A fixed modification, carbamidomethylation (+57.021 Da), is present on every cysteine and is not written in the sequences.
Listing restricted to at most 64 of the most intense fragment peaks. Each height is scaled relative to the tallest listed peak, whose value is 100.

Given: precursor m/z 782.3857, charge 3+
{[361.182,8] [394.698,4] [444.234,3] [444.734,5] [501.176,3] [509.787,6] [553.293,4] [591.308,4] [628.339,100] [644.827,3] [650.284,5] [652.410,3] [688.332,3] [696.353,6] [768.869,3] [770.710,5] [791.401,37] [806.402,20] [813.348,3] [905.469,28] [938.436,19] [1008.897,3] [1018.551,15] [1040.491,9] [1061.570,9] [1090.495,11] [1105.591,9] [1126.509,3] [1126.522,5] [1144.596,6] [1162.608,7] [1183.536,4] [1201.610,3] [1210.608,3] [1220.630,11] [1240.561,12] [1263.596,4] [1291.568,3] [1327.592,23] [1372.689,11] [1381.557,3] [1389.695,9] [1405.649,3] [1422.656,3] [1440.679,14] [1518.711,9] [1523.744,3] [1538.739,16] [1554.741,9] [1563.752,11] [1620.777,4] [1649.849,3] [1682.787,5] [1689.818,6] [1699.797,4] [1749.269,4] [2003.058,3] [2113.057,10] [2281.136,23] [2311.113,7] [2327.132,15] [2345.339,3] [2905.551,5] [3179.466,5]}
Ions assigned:
905.47	y7
1018.55	y8
509.79	y8²⁺
1105.59	y9
553.29	y9²⁺
1240.56	b11
1327.59	b12
1440.68	b13
444.23	y7-H2O²⁺
444.73	y7-NH3²⁺
2113.06	y18-NH3
1422.66	b13-H2O
768.87	b14-NH3²⁺
First choice: SQQQTSHEGTRSILKQMEEK 0.60 / something unlisted 0.40
Observed mass: 2344.135 Da

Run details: Organism of origin: Mus musculus. Sample conditions: treatment: proximity-dependent biotinylation of Lima1 interactors; extract: anti-biotin antibody enrichment of biotinylated peptides. Protease: trypsin. The mass spectrometer was timsTOF Pro. Fragments with a clear isotope pattern were recalculated as singly charged ions.